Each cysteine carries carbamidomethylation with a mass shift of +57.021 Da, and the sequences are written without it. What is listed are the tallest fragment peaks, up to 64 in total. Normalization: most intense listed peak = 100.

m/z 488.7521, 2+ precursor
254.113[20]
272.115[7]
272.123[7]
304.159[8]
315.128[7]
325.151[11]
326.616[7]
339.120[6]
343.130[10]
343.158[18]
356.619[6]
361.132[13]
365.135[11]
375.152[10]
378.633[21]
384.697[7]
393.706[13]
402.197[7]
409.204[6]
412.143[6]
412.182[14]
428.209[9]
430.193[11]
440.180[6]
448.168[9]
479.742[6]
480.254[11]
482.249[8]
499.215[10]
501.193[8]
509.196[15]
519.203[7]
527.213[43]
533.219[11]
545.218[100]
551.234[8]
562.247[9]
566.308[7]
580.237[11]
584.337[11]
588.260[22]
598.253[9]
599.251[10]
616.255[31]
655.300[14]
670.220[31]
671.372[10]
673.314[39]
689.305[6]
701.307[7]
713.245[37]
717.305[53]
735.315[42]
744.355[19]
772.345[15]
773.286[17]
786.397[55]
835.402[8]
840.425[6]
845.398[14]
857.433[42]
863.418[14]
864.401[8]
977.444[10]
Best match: IKPSSASDAT
Est. probability: 0.99
Chemical formula: C40H69N11O17 | Mass error: +2.4 ppm | Cleavages seen: 7 of 9 | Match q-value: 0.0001 | Source protein: Membrane-associated phospholipid phosphatase (CCNA_03113, A0A0H3CAS9) | Position in protein: 230-239 | Taxon: Caulobacter vibrioides
Fragment assignments:
- 545.218: int. PSSASD
- 786.397: b8+
- 717.305: y8-H2O+
- 735.315: y8+
- 857.433: b9+
- 254.113: int. PSS-H2O
- 845.398: y9-H2O+
- 863.418: y9+
- 393.706: b8++
- 361.132: int. SASD
- 533.219: y6-H2O+
- 584.337: b6+
- 430.193: int. PSSAS
- 375.152: y4-H2O+
- 671.372: b7+
- 551.234: y6+
- 384.697: b8-H2O++
- 272.123: int. PSS
- 479.742: prec-H2O++
- 840.425: b9-NH3+

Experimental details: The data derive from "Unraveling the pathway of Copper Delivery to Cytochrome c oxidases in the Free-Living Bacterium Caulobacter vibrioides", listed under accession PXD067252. Sample organism: Caulobacter vibrioides NA1000. Sample details: strain: NA1000; material: whole cells. Digestion protease: trypsin. Recorded on timsTOF Pro.